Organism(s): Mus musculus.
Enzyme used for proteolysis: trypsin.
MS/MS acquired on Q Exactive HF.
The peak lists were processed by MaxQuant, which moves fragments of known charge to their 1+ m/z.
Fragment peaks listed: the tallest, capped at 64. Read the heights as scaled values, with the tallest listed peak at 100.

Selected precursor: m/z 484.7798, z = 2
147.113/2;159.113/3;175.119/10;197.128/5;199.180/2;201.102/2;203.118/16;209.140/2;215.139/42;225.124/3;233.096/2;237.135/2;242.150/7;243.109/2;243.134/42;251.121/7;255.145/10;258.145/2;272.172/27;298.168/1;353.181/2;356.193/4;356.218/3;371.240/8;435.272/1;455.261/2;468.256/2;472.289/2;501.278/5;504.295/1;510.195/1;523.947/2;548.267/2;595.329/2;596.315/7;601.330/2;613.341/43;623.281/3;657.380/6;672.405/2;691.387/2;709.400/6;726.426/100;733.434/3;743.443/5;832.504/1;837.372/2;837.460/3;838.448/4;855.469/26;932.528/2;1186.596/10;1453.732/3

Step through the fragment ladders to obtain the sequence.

At charge 2+, a precursor m/z of 484.7798 gives a neutral mass of 967.545 Da.

Here is the y series, read from the C-terminus and starting from water plus a proton (19.018):
y1 175.119: +156.101 = R
y2 272.172: +97.053 = P
y3 371.240: +99.068 = V
y5 613.341: +242.101 = tentatively N + Q, order unknown
y6 726.426: +113.085 = L/I
y7 855.469: +129.043 = E
Delta (MH+ - last y): 113.08 = L/I

b ladder as read from the N-terminus, with a proton (1.007) as the base:
b2 243.134: +242.127 = tentatively E + L/I, or K + N, order unknown
b3 356.218: +113.084 = L/I

That gives LEL(242.101 Da)VPR; these steps do not settle the rest. I and L are not distinguished.

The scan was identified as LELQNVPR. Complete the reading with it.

242.101: QN, 242.102 by calculation
The peptide's calculated mass is 967.545 Da.

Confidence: high
Annotated peaks:
726.426: y6
613.341: y5
243.134: b2
215.139: a2
272.172: y2
855.469: y7
255.145: y2-17
175.119: y1
371.240: y3
242.150: int. LQ
596.315: y5-17
709.400: y6-17
197.128: int. VP
356.193: int. LQN
838.448: y7-17
837.460: y7-18
225.124: b2-18
356.218: b3
455.261: int. LQNV
468.256: y4-17
243.109: int. QN